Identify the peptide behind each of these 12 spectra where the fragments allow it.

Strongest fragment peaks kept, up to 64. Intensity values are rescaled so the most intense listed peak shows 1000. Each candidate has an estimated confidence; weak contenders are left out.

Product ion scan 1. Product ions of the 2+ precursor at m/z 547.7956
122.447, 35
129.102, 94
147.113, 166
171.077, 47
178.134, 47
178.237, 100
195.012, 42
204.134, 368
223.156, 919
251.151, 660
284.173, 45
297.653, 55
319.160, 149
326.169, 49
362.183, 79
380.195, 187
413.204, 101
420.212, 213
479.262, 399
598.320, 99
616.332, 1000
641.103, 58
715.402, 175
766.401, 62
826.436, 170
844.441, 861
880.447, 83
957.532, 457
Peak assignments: 129.10 = y1-18, 147.11 = y1, 204.13 = y2, 223.16 = a2, 251.15 = b2, 319.16 = y3, 362.18 = b3-18, 380.20 = b3, 413.20 = PVTN[Deamidated] internal, 420.21 = y4, 479.26 = b4, 598.32 = y6-18, 616.33 = y6, 715.40 = y7, 826.44 = y8-18, 844.44 = y8, 957.53 = y9
Ranked matches: {"HIEVPVTN[Deamidated]GK": 0.99}
Mods: deamidation on N8
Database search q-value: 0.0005

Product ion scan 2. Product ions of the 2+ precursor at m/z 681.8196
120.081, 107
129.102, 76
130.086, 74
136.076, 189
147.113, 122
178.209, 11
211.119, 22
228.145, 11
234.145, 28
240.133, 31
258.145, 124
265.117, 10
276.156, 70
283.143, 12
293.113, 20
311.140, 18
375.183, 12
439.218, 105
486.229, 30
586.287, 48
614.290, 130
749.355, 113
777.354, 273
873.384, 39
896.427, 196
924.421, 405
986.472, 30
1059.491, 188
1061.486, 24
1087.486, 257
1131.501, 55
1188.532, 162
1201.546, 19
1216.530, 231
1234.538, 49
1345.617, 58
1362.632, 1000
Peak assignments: 120.08 = imm. F, 129.10 = y1-18, 130.09 = y1-17, 136.08 = imm. Y, 147.11 = y1, 211.12 = b2-17, 228.15 = b2, 258.15 = y2-18, 265.12 = YE-28 internal, 276.16 = y2, 283.14 = YF-28 internal, 293.11 = YE internal, 311.14 = YF internal, 375.18 = y5^2, 439.22 = y3, 486.23 = b4, 586.29 = y4, 614.29 = b5, 749.36 = y5, 777.35 = b6, 896.43 = a7, 924.42 = b7, 1059.49 = a8, 1087.49 = b8, 1188.53 = a9, 1216.53 = b9, 1362.63 = precursor
Ranked matches: {"AREEQYFYEK": 0.99}
Mods: none
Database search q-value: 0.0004
Specificity: one end was not made by the enzyme

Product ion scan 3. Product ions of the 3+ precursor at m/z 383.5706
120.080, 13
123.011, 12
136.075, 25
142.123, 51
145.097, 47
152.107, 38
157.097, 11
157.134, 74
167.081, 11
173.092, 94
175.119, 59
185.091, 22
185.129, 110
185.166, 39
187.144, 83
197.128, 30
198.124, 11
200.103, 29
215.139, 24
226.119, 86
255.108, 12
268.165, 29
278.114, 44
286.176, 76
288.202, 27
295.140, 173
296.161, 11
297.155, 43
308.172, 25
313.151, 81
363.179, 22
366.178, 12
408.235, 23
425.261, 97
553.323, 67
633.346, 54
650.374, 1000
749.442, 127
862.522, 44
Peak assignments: 145.10 = TA-28 internal, 157.13 = AL-28 internal, 173.09 = TA internal, 175.12 = y1, 185.13 = AL internal, 187.14 = a2, 197.13 = b2-18, 198.12 = PQ-28 internal, 215.14 = b2, 226.12 = PQ internal, 268.17 = b3-18, 286.18 = b3, 288.20 = y2, 363.18 = PQH internal, 408.24 = y3-17, 425.26 = y3, 553.32 = y4, 633.35 = y5-17, 650.37 = y5, 749.44 = y6, 862.52 = y7
Ranked matches: {"LTALVPQHLR at M+1": 0.99}
Mods: none
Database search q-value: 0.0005

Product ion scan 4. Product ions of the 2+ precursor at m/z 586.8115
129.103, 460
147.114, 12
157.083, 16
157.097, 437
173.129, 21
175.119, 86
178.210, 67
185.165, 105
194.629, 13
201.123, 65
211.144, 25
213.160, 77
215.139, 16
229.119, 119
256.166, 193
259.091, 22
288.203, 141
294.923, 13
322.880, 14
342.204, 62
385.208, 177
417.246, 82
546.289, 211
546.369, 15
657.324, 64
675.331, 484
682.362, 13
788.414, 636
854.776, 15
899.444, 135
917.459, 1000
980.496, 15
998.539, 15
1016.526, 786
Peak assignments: 129.10 = a1, 157.10 = b1, 175.12 = y1, 201.12 = VE-28 internal, 229.12 = VE internal, 256.17 = b2, 259.09 = EE internal, 288.20 = y2, 342.20 = VEL internal, 385.21 = b3, 417.25 = y3, 546.29 = y4, 657.32 = y5-18, 675.33 = y5, 788.41 = y6, 899.44 = y7-18, 917.46 = y7, 980.50 = b8-18, 1016.53 = y8
Ranked matches: {"[Carbamyl]-IVELEEELR": 0.85}
Mods: carbamylation on the N-terminus
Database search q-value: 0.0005

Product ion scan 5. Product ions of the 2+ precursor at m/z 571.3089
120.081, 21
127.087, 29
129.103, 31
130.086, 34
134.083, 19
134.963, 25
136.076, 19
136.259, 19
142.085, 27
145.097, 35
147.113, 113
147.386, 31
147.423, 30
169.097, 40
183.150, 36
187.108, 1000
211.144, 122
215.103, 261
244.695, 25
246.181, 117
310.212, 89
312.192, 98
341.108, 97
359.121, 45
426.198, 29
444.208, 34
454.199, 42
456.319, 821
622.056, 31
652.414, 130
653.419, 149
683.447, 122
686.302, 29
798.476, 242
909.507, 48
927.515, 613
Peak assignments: 129.10 = y1-18, 130.09 = y1-17, 147.11 = y1, 183.15 = IP-28 internal, 187.11 = a2, 211.14 = IP internal, 215.10 = b2, 246.18 = y2, 310.21 = PIV internal, 341.11 = EDN-18 internal, 359.12 = EDN internal, 456.32 = y4, 683.45 = y6, 686.30 = b6, 798.48 = y7, 909.51 = y8-18, 927.52 = y8
Ranked matches: {"DVEDNIPIVK": 0.99}
Mods: none
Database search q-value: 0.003

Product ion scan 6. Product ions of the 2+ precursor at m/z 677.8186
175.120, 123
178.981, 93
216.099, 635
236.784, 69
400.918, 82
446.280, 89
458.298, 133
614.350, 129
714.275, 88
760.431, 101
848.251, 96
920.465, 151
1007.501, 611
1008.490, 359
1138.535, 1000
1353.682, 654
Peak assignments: 175.12 = y1, 216.10 = b2, 446.28 = y4, 760.43 = y7, 920.47 = y8, 1007.50 = y9, 1138.54 = y10
Ranked matches: {"SQMSC[Carbamidomethyl]SVQTVAR at M+1": 0.99}
Mods: carbamidomethylation on C5
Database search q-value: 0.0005

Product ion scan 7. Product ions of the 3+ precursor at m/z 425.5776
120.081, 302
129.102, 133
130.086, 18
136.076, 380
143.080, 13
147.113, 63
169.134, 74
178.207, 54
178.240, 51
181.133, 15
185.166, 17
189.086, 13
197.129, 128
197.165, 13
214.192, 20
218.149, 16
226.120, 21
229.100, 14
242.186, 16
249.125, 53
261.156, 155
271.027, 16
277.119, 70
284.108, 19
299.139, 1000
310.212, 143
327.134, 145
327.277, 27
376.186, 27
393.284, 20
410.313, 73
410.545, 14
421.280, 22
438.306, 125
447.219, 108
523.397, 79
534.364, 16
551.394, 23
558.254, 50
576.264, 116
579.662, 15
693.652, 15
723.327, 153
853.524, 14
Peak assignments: 120.08 = imm. F, 129.10 = y1-18, 130.09 = y1-17, 147.11 = y1, 214.19 = a2, 242.19 = b2, 261.16 = y2, 310.21 = IPV internal, 376.19 = y3, 410.31 = a4, 421.28 = b4-17, 438.31 = b4, 447.22 = y4, 523.40 = a5, 534.36 = b5-17, 551.39 = b5, 558.25 = y5-18, 576.26 = y5, 723.33 = y6
Ranked matches: {"KIPVLFEADNK at M+1": 0.50, "KIPVIFEADNK at M+1": 0.50}

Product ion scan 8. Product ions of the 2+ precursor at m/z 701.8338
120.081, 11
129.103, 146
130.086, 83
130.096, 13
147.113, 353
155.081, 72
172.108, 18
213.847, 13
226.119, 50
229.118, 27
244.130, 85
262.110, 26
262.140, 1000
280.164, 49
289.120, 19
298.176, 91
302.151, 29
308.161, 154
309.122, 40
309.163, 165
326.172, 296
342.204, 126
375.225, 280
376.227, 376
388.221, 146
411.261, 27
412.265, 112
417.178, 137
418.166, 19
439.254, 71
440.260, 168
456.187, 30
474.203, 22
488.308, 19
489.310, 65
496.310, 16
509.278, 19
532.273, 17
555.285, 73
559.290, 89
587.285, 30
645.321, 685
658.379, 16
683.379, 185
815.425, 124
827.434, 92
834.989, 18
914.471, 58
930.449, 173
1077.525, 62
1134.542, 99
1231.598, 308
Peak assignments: 120.08 = imm. F, 129.10 = y1-18, 130.09 = y1-17, 147.11 = y1, 302.15 = PGF internal, 309.12 = b4-17, 388.22 = y4, 417.18 = PGFD internal, 456.19 = b5-17, 532.27 = y6, 587.29 = PGFDGI internal, 645.32 = y7, 815.43 = y9, 930.45 = y10, 1077.53 = y11, 1134.54 = y12, 1231.60 = y13
Ranked matches: {"GNPGFDGIP[Oxidation]GSP[Oxidation]GAK": 0.75}

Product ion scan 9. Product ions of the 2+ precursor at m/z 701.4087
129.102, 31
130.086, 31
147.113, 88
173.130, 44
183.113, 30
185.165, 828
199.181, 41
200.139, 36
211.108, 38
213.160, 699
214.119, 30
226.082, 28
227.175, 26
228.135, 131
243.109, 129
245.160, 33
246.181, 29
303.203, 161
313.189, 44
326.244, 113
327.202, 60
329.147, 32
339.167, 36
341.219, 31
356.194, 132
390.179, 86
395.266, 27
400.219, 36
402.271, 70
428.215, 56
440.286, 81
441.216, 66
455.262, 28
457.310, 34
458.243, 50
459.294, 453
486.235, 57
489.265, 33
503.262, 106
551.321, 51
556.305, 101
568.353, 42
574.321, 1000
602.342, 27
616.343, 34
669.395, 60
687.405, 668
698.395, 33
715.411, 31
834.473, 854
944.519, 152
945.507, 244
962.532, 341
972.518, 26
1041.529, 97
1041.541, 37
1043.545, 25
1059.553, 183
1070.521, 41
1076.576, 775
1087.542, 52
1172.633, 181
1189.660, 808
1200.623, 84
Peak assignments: 129.10 = y1-18, 130.09 = y1-17, 147.11 = y1, 185.17 = a2, 199.18 = IL-28 internal, 200.14 = LN-28 internal, 213.16 = b2, 214.12 = GVG internal, 227.18 = IL internal, 228.14 = LN internal, 243.11 = NQ internal, 246.18 = y2, 303.20 = y3, 313.19 = GVGV internal, 326.24 = b3, 329.15 = N[Deamidated]GVG internal, 341.22 = ILN internal, 356.19 = LNQ internal, 390.18 = NQF internal, 402.27 = y4, 440.29 = b4, 459.29 = y5, 503.26 = LNQF internal, 551.32 = b5-17, 574.32 = y6, 687.41 = y7, 698.40 = b6-17, 715.41 = b6, 834.47 = y8, 945.51 = y9-17, 962.53 = y9, 1059.55 = y10-17, 1076.58 = y10, 1172.63 = y11-17, 1189.66 = y11
Ranked matches: {"VILNQFIN[Deamidated]GVGVK": 0.99}
Mods: deamidation on N8
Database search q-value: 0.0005

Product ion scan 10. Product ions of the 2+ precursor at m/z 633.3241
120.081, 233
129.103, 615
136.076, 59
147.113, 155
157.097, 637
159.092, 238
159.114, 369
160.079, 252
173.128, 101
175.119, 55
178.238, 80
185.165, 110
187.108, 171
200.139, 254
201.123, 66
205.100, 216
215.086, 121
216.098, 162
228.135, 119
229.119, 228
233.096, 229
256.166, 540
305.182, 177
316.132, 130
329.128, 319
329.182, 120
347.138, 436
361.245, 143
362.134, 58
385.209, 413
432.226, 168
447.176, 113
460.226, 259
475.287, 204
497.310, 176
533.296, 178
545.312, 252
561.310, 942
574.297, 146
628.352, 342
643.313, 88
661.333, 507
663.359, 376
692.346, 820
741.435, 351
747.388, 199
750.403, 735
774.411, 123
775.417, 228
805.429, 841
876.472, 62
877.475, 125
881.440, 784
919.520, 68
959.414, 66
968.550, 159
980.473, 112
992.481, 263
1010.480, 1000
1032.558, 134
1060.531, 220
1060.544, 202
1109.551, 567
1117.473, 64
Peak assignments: 129.10 = y1-18, 147.11 = y1, 205.10 = a2, 215.09 = b2-18, 233.10 = b2, 316.13 = PAM[Oxidation] internal, 329.13 = b3-18, 329.18 = TNL internal, 347.14 = b3, 432.23 = a4, 447.18 = MPAM[Oxidation] internal, 460.23 = b4, 497.31 = y5-64, 561.31 = y5, 628.35 = y6-64, 692.35 = y6, 741.44 = y7-64, 805.43 = y7, 1032.56 = y9
Ranked matches: {"MTNLIMPAM[Oxidation]VK at M+1": 0.75, "MTNLIM[Oxidation]PAMVK at M+1": 0.15}

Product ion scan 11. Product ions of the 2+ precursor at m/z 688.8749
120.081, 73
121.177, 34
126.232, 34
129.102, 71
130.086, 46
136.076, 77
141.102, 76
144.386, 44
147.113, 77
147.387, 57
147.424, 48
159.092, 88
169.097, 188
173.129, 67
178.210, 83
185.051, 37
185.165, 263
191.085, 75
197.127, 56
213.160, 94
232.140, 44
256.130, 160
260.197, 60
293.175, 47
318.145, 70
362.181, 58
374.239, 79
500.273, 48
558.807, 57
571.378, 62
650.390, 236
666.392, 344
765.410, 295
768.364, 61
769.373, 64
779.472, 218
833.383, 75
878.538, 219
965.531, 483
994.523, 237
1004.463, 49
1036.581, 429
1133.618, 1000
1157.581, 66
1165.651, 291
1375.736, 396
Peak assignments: 129.10 = y1-18, 130.09 = y1-17, 136.08 = imm. Y, 141.10 = PA-28 internal, 147.11 = y1, 169.10 = PA internal, 197.13 = VP internal, 256.13 = PAS internal, 260.20 = y2, 374.24 = y3, 558.81 = y10-17^2, 650.39 = y5, 765.41 = y6, 965.53 = y8, 1036.58 = y9, 1133.62 = y10
Ranked matches: {"SGVPASLN[Deamidated]YINLK": 0.99}
Mods: deamidation on N8
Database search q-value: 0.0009

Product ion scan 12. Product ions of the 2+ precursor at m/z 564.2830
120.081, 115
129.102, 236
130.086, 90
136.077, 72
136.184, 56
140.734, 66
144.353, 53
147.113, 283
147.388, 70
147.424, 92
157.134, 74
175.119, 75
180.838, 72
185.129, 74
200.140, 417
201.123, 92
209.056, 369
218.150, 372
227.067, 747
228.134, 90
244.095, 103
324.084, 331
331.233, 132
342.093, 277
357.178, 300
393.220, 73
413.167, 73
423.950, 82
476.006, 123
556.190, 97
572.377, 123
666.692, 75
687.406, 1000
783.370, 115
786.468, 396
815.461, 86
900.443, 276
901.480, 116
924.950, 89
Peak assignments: 129.10 = y1-18, 130.09 = y1-17, 147.11 = y1, 157.13 = LA-28 internal, 185.13 = LA internal, 200.14 = y2-18, 201.12 = y2-17, 209.06 = b2-18, 218.15 = y2, 227.07 = b2, 244.10 = DQ internal, 324.08 = b3-18, 331.23 = y3, 342.09 = b3, 357.18 = DQL internal, 556.19 = b5, 572.38 = y5, 687.41 = y6, 786.47 = y7
Ranked matches: {"EN[Ammonia-loss]DVDQLLAK": 0.75}

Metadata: The study covers Spodoptera frugiperda and Trichoplusia ni. Proteins were proteolysed with trypsin. Fragment m/z values are singly charged equivalents where a charge could be assigned, and as recorded otherwise.